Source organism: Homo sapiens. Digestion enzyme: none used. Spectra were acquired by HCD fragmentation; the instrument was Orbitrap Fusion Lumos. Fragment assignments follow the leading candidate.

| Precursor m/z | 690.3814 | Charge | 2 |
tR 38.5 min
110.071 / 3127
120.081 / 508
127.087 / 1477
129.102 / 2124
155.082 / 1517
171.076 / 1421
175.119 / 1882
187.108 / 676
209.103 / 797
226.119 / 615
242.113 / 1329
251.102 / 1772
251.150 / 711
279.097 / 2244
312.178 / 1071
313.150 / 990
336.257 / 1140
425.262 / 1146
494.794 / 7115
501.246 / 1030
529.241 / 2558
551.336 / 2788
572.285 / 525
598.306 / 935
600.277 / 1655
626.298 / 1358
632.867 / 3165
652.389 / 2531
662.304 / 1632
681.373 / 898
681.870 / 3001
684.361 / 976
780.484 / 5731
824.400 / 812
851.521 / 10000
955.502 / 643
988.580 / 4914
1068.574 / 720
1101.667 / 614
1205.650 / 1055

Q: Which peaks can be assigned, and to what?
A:
| m/z | ion |
|---|---|
| 175.119 | y1 |
| 312.178 | y2 |
| 425.262 | y3 |
| 652.389 | y5 |
| 780.484 | y6 |
| 851.521 | y7 |
| 988.580 | y8 |
| 494.794 | y8^2 |
| 1101.667 | y9 |
| 551.336 | y9^2 |
| 632.867 | y10^2 |
| 279.097 | b2 |
| 529.241 | b4 |
| 600.277 | b5 |
| 955.502 | b8 |
| 1068.574 | b9 |
| 1205.650 | b10 |
| 824.400 | b7-H2O |
| 251.102 | a2 |
| 501.246 | a4 |
| 572.285 | a5 |
| 681.373 | p-H2O^2 |
| 681.870 | p-NH3^2 |
| 209.103 | int. HA |
| 251.150 | int. LH |
| 110.071 | imm. H |

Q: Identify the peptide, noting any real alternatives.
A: DYLHAKNIIHR
Chance of being right: 99%
Alternative assignments: nothing close

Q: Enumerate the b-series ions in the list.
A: b2, b4, b5, b8, b9 and b10.